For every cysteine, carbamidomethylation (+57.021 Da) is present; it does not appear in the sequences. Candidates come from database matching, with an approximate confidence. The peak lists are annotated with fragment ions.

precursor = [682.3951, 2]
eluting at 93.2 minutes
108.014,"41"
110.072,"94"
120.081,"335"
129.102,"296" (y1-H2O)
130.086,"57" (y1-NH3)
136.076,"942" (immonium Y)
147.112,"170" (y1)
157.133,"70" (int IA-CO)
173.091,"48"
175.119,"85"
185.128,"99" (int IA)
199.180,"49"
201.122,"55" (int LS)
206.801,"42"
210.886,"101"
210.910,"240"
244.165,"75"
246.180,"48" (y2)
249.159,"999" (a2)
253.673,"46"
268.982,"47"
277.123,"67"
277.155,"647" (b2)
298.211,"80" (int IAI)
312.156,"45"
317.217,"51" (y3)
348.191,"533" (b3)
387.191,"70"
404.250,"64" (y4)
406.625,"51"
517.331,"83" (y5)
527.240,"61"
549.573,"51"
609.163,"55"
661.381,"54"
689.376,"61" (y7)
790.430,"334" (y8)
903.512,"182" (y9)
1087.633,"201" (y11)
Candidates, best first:
1. YIAIITGDLSAVK, 99%
PTMs: none
Formula: C63H106N14O19
Calculated monoisotopic mass: 1362.7759 Da
Mass error: -0.2 ppm
Bonds covered: 10 of 12
Order not fixed by the main ion series: Y1-I2, G7-D8

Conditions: Sample details: organism: human gut metagenome; material: feces. Protease used: trypsin. Acquisition instrument: Q Exactive HF.